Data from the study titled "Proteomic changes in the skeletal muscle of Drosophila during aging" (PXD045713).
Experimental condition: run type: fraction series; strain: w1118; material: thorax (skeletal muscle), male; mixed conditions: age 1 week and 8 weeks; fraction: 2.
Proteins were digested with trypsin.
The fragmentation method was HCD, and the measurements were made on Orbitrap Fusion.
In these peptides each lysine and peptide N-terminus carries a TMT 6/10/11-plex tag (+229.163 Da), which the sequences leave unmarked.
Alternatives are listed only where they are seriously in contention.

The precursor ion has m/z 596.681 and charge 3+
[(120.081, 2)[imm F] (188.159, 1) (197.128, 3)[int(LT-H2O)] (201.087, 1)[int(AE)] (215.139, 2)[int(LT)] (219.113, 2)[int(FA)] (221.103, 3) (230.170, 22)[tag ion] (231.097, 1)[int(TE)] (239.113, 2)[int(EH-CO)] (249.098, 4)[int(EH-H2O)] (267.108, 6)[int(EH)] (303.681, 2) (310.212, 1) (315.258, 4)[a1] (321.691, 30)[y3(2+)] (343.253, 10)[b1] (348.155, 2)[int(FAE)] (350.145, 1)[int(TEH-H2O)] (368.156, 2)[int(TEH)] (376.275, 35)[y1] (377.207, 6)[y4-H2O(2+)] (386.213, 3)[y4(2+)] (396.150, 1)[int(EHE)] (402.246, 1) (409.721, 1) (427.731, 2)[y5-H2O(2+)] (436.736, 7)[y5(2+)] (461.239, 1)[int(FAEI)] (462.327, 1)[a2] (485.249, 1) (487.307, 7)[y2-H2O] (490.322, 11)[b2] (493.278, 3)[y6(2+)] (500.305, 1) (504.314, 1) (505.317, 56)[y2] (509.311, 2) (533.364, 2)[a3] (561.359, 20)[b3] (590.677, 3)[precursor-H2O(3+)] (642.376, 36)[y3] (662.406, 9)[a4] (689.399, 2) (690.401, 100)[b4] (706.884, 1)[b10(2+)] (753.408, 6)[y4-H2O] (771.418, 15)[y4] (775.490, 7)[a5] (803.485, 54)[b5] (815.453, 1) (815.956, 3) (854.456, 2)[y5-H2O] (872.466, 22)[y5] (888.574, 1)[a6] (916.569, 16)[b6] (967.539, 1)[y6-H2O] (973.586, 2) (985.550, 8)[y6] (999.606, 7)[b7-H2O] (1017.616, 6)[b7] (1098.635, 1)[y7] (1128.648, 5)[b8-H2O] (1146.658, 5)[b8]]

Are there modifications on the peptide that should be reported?
No, there is none to report.

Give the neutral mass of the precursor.
By the relation M = (m/z − 1.00728) × 3, M is 1787.021 Da.

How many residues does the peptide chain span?
Residues: 11.

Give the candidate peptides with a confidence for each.
LFAEILTEHEK
Confidence in the match: 0.99

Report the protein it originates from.
Transcriptional regulator ATRX homolog (XNP, Q9GQN5), residues 1108 to 1118.

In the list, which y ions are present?
y1, y2, y3, y4, y5, y6 and y7.

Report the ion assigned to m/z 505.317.
Peak m/z 505.317 -> y2: the last 2 residues (EK), charge 1+.

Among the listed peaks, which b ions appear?
b1, b2, b3, b4, b5, b6, b7, b8 and b10.